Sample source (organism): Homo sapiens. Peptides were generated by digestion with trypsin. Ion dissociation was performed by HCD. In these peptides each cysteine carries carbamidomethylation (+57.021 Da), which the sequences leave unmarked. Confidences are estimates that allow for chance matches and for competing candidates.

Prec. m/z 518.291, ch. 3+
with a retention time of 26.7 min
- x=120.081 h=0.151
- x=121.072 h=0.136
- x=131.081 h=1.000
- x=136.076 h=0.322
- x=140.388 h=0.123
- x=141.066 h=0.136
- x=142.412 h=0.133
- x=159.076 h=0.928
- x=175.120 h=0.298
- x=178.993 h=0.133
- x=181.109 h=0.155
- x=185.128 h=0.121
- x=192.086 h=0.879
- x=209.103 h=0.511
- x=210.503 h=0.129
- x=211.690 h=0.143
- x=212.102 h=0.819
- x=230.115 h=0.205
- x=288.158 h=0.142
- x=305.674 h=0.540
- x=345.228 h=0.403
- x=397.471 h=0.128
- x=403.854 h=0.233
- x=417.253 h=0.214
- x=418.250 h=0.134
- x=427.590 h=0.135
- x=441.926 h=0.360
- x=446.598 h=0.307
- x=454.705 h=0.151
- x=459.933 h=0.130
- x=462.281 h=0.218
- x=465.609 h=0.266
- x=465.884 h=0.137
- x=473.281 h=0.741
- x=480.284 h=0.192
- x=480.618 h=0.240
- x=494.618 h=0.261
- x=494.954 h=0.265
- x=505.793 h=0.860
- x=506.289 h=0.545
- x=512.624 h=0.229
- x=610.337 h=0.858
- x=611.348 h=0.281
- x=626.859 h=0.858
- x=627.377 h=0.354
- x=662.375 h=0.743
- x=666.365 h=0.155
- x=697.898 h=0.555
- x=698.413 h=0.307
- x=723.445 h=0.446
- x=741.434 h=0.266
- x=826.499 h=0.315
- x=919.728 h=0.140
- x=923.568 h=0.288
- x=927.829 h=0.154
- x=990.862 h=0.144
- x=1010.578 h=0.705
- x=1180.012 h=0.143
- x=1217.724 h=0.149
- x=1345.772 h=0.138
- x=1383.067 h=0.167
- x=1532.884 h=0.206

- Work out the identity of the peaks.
  131.08 (a2); 141.07 (b2-H2O); 159.08 (b2); 175.12 (y1); 212.10 (b3-H2O); 230.12 (b3); 288.16 (int(SSL)); 305.67 (y5++); 345.23 (y3); 441.93 (y11+++); 462.28 (y8++); 465.61 (y12+++); 473.28 (y4); 494.62 (y13+++); 494.95 (y13+++ M+1); 505.79 (y9++); 506.29 (y9++ M+1); 512.62 (p-NH3+++); 610.34 (y5); 611.35 (y5 M+1); 626.86 (y10++); 662.38 (y11++); 697.90 (y12++); 723.45 (y6); 741.43 (y13++); 923.57 (y8); 1010.58 (y9)

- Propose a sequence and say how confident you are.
    ASAAK[GG]SSLIHQGIR: 99%